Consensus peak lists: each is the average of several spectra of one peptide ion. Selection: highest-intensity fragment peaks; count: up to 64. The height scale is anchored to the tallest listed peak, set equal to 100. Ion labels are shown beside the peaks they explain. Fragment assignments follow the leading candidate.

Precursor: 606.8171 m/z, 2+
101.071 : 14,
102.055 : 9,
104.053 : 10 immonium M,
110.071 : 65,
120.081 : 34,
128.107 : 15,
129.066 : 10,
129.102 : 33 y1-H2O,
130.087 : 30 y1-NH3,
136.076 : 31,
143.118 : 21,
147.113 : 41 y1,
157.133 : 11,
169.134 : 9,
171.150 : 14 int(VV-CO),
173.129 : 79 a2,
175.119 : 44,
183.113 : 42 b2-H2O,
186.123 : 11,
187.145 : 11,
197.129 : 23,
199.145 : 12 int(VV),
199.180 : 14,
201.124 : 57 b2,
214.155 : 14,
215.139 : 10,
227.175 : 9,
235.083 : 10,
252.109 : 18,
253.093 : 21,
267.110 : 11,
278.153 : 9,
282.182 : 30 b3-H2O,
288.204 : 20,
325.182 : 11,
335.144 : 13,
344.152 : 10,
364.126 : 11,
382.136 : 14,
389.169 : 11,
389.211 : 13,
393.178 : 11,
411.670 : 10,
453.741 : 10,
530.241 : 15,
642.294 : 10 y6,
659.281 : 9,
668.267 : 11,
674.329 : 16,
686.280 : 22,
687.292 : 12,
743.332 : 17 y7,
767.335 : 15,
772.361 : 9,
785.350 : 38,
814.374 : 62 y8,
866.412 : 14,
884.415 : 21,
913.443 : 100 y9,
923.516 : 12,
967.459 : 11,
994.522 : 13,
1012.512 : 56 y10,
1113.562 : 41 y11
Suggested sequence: VTVVATGIGMDK and a sodium ion in place of a proton (+21.982 Da), position not fixed by the fragments
Estimated confidence: 99%
Protein: Cell division protein FtsZ (ftsZ, P0A9A6) | Organism: Escherichia coli

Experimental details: Taxon: Escherichia coli. Tandem mass spectra were obtained by HCD.